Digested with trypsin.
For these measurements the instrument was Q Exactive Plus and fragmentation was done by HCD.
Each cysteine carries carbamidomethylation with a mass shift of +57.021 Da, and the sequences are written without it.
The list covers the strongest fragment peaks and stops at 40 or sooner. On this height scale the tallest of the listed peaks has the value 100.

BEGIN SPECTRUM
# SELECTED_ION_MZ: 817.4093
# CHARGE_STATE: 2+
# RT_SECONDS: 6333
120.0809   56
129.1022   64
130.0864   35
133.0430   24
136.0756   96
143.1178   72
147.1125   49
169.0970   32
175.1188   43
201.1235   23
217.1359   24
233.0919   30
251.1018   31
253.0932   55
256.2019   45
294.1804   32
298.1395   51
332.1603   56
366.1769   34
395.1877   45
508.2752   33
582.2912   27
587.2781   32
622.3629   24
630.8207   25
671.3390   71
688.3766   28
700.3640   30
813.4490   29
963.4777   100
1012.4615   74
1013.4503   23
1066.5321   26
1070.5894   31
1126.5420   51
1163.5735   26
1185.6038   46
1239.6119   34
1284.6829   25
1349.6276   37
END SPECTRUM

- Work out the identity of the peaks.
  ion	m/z
y1	147.1125
y2	294.1804
y8	963.4777
y9	1126.5420
b4	395.1877
b5	508.2752
b6	671.3390
b9	1012.4615
y1-H2O	129.1022
y1-NH3	130.0864
internal PA	169.0970
internal PAE	298.1395
imm F	120.0809
imm Y	136.0756

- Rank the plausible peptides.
  PPAELYPEDINTFK
Posterior probability: 0.98

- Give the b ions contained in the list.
  b4, b5, b6 and b9.

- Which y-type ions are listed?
  y1, y2, y8 and y9.

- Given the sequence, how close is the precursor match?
  The deviation from the calculated m/z of 817.4090 is +0.3 ppm.

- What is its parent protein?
  MICOS complex subunit Mic60 (Immt, Q8CAQ8), residues 675 to 688.